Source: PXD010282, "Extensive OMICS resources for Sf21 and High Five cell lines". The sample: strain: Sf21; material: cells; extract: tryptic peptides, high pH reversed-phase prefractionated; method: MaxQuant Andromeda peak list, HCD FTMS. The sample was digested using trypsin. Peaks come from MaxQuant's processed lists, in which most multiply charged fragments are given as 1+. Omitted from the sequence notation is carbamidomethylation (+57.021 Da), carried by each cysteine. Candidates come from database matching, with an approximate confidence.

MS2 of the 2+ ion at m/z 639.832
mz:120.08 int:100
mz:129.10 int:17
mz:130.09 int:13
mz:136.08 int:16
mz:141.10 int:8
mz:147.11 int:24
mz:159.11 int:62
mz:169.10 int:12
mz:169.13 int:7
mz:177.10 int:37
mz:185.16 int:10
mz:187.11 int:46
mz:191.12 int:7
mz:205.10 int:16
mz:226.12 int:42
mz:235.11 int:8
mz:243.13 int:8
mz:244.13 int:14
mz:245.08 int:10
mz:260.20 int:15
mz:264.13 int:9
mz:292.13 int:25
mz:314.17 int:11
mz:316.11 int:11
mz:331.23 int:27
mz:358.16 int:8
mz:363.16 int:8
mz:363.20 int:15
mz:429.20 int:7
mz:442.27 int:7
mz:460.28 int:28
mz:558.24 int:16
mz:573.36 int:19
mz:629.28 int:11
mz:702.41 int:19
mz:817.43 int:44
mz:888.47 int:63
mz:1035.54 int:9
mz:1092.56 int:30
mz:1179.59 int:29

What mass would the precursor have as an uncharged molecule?
Taking the proton mass 1.00728 off the m/z and then multiplying by 2 gives 1277.649 Da.

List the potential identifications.
VSGFADEIEALK
Conf.: almost certain, 99%
Not ruled out: none close

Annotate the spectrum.
- 120.08: immonium F
- 888.47: y8
- 159.11: a2
- 187.11: b2
- 817.43: y7
- 226.12: b3-H2O
- 177.10: internal GF-CO
- 1092.56: y10
- 1179.59: y11
- 460.28: y4
- 331.23: y3
- 292.13: internal SGF
- 147.11: y1
- 702.41: y6
- 573.36: y5
- 129.10: y1-H2O
- 205.10: internal GF
- 260.20: y2
- 244.13: b3
- 130.09: y1-NH3
- 169.10: b2-H2O
- 314.17: internal IEA
- 316.11: internal ADE
- 245.08: internal DE
- 1035.54: y9
- 358.16: internal DEI
- 243.13: internal EI
- 429.20: internal ADEI
- 442.27: y4-H2O